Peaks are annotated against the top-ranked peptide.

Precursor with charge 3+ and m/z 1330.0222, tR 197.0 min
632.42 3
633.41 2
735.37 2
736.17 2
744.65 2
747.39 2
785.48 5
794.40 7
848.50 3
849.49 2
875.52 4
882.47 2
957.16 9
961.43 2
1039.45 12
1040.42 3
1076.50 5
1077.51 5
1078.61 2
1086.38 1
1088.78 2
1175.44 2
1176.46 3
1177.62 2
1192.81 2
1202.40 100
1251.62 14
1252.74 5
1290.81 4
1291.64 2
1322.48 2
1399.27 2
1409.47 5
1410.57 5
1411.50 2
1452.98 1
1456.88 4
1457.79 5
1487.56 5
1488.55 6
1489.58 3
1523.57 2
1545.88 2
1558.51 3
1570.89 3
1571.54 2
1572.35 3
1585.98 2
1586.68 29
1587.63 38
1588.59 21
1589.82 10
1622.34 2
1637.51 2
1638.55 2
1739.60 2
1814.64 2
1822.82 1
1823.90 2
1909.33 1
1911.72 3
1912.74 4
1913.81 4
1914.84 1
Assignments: y6 = 632.42, y8 = 848.50, y10 = 1076.50, y13 = 1409.47, y19 2+ = 1039.45, y20 2+ = 1088.78, y23 2+ = 1251.62, b6 = 875.52, b12 = 1487.56, b13 = 1586.68, b16 = 1911.72, b25 2+ = 1456.88, b27 2+ = 1570.89, y8 M+1 = 849.49, y13 M+1 = 1410.57
Candidates:
  DDK[TMT6plex]ESAPISDTVVPEVPQLTDLSFVDITDSSIGLR (fairly high)
Matched intensity: 25%
Bonds covered: 9 of 34
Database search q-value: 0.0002
Species: Mus musculus
Precursor neutral mass: 3987.045 Da
Order not shown by the fragments: D1-A6, P7-V12, P14-E15, P17-L22, S23-V25, D26-I27, T28-D29, S30-R35

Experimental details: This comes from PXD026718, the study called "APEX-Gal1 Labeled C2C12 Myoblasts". The sample under study is from Mus musculus. The digestion used trypsin. Acquisition: CID on Orbitrap Fusion. Fragment masses are of low resolution, good to about 0.5 m/z.